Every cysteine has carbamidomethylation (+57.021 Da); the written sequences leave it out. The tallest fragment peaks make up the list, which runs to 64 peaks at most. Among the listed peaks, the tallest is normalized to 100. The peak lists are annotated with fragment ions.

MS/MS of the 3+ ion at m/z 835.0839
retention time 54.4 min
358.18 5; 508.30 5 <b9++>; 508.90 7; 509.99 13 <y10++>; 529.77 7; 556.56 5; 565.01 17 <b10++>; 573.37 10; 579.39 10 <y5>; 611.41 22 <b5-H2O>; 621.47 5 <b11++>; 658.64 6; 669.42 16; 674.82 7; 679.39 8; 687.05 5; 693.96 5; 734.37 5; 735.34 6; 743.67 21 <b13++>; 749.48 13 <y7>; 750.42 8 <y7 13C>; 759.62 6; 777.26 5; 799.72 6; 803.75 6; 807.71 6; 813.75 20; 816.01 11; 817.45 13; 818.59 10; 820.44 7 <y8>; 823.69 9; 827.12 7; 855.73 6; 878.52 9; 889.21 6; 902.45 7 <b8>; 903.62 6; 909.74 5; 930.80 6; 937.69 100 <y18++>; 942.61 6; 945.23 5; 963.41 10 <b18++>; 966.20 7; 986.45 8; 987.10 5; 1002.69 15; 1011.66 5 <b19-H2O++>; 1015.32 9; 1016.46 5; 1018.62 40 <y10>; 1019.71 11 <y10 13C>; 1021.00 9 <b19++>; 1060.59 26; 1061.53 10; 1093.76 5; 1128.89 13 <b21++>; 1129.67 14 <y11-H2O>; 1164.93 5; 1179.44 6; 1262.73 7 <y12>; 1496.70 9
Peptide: ALFHCSSVLLLDEPTAGLDSETK
ID confidence: 99%
Formula: C109H175N27O38S
Monoisotopic mass: 2502.2312 Da
Share of listed intensity explained: 49%
Cleavages seen: 11 of 22
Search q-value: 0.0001
Protein: ABC transporter, putative (TB927.1.4420, Q4GYD6)
Species: Trypanosoma brucei
Precursor neutral mass: 2502.230 Da
Residues whose order the peaks leave open: A1-C5, S6-V8, D12-E13, P14-T15, G17-L18, S20-E21, T22-K23

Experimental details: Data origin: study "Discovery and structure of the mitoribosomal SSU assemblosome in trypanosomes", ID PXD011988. Sample species: Trypanosoma brucei brucei TREU927. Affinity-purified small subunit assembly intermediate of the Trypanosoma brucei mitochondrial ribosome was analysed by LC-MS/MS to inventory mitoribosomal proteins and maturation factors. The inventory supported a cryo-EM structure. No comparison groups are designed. The sample: strain: TREU927; material: affinity-purified mitoribosomal small subunit assembly intermediate. The protein sample was treated with trypsin for digestion. Analysis was carried out on LTQ Orbitrap Elite. MS2 resolution: low (0.5 m/z tolerance).